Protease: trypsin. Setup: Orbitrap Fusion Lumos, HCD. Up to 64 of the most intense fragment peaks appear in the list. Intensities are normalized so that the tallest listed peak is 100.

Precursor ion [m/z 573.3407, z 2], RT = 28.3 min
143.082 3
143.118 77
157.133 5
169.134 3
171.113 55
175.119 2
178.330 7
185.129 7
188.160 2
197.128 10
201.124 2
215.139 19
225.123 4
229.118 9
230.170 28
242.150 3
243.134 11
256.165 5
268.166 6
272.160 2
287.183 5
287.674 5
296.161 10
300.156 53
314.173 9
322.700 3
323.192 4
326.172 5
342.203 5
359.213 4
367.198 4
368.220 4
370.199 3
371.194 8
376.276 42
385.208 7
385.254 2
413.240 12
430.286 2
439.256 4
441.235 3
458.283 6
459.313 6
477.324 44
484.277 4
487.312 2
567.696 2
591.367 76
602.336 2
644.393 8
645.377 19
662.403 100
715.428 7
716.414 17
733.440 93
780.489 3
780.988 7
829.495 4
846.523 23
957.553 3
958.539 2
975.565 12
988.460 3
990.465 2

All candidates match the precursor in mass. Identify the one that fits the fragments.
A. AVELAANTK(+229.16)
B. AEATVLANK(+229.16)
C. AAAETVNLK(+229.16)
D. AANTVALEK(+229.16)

AVELAANTK(+229.16), option A. Matched fragment ions of the b and y series: 11 for A, 1 for B, 2 for C and 2 for D.

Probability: 0.99
Assignments: int AA at 143.082; a2 at 143.118; int LA-CO at 157.133; b2 at 171.113; int LA at 185.129; int VE-CO at 201.124; int EL-CO at 215.139; int EL-H2O at 225.123; int VE at 229.118; whole tag at 230.170; int EL at 243.134; int LAA at 256.165; a3 at 272.160; int ELA-H2O at 296.161; b3 at 300.156; int ELA at 314.173; y4-H2O^2 at 322.700; y4-NH3^2 at 323.192; int VEL at 342.203; y1 at 376.276; int ELAA at 385.208; b4 at 413.240; y2-H2O at 459.313; y2 at 477.324; b5 at 484.277; y3 at 591.367; y4-H2O at 644.393; y4-NH3 at 645.377; y4 at 662.403; y5-H2O at 715.428; y5-NH3 at 716.414; y5 at 733.440; y6-NH3 at 829.495; y6 at 846.523; y7-H2O at 957.553; y7-NH3 at 958.539; y7 at 975.565